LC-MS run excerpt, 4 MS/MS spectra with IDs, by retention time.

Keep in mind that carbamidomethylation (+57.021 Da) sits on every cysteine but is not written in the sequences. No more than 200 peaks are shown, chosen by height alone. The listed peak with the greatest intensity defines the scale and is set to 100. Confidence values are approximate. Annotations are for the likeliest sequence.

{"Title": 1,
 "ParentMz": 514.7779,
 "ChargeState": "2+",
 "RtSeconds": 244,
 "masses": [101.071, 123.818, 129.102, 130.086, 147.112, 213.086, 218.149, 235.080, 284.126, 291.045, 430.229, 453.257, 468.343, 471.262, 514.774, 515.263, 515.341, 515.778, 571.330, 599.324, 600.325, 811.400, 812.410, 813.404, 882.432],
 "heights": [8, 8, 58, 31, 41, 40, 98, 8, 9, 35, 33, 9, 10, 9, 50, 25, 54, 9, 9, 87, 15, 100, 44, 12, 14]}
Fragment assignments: 101.07 -> immonium Q; 129.10 -> y_1-H2O; 130.09 -> y_1-NH3; 147.11 -> y_1; 213.09 -> internal PD; 218.15 -> y_2; 430.23 -> y_4; 453.26 -> b_5-H2O; 471.26 -> b_5; 514.77 -> prec(2+); 571.33 -> a_6; 599.32 -> b_6; 600.33 -> b_6 isotope; 811.40 -> b_8; 812.41 -> b_8 isotope; 882.43 -> b_9
Best candidate: RAAATQPDAK
Probability: 0.90
Molecular formula: C42H73N15O15; Neutral mass: 1027.541 Da; Order taken from the database: R1-T5, P7-D8

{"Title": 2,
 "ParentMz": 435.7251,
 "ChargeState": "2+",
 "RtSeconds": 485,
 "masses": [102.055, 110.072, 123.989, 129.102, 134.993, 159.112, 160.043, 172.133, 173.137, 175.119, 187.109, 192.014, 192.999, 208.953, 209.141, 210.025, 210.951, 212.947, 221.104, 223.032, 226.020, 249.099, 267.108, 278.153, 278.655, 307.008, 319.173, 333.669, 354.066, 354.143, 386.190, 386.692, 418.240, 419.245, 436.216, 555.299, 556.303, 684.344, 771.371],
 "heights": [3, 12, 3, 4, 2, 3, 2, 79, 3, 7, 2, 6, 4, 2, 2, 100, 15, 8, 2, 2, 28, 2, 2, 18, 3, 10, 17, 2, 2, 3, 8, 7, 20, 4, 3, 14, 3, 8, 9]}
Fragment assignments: 102.06 -> immonium E; 110.07 -> immonium H; 159.11 -> a_2; 175.12 -> y_1; 187.11 -> b_2; 278.15 -> y_5(2+); 278.66 -> y_5(2+) isotope; 319.17 -> y_3; 333.67 -> y_6-H2O(2+); 386.19 -> y_7(2+); 386.69 -> y_7(2+) isotope; 418.24 -> y_4; 419.25 -> y_4 isotope; 555.30 -> y_5; 556.30 -> y_5 isotope; 684.34 -> y_6; 771.37 -> y_7
Best candidate: VSEHVGSR
Probability: 0.99
Molecular formula: C35H59N13O13; Neutral mass: 869.436 Da; Order taken from the database: G6-S7

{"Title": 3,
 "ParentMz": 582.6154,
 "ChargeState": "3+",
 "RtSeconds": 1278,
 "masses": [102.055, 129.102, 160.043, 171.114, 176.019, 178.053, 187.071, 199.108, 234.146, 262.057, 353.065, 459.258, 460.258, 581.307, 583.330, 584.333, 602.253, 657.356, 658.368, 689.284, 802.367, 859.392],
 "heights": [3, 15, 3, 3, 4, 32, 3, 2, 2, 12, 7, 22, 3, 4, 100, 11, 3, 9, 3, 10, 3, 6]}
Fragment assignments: 102.06 -> immonium E; 129.10 -> y_1-H2O; 234.15 -> y_2; 459.26 -> y_5; 460.26 -> y_5 isotope; 602.25 -> b_6; 657.36 -> y_7; 689.28 -> b_7; 802.37 -> b_8; 859.39 -> b_9
Best candidate: TDRGGDSIGETPTPGASK
Probability: 0.90
Molecular formula: C70H116N22O30; Neutral mass: 1744.824 Da; Order taken from the database: T1-D6, E10-T11, P12-T13, P14-A16, S17-K18

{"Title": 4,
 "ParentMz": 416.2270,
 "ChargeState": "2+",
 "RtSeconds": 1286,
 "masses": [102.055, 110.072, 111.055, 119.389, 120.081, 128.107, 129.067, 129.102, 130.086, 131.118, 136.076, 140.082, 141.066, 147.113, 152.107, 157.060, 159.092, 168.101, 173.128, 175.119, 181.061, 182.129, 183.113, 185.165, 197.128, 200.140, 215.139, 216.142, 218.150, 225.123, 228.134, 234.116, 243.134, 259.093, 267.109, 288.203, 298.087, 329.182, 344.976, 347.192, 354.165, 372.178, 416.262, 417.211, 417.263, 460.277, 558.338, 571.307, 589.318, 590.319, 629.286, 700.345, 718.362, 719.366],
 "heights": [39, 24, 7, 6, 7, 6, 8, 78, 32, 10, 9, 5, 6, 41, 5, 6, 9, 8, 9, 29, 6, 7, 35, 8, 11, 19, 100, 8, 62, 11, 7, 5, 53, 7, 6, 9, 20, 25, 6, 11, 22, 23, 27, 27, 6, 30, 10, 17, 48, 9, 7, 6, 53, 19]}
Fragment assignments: 102.06 -> immonium E; 129.10 -> y_1-H2O; 130.09 -> y_1-NH3; 147.11 -> y_1; 200.14 -> y_2-H2O; 215.14 -> a_2; 216.14 -> a_2 isotope; 218.15 -> y_2; 225.12 -> b_2-H2O; 243.13 -> b_2; 259.09 -> internal EE; 329.18 -> y_3-H2O; 347.19 -> y_3; 354.17 -> b_3-H2O; 372.18 -> b_3; 460.28 -> y_4; 571.31 -> y_5-H2O; 589.32 -> y_5; 590.32 -> y_5 isotope; 700.35 -> y_6-H2O; 718.36 -> y_6; 719.37 -> y_6 isotope
Best candidate: LEELEAK
Probability: 0.99
Molecular formula: C36H62N8O14; Neutral mass: 830.439 Da; Order taken from the database: none

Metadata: Taxonomy: Homo sapiens. Co-immunoprecipitation coupled to mass spectrometry was used to find nuclear interaction partners of the zinc finger protein ZNF555 (DiPRO1) in rhabdomyosarcoma TE671 cells. Cells stably expressing FLAG/HA-tagged ZNF555 were compared with isogenic control cells lacking the bait. Nuclear extracts precleared on Protein A, anti-FLAG affinity purification, FLAG peptide elution, SDS-PAGE, in-gel trypsin digestion; LC-MS/MS on Q Exactive HF; label-free quantification. Enzyme: trypsin. Instrument and fragmentation method: Q Exactive HF, HCD.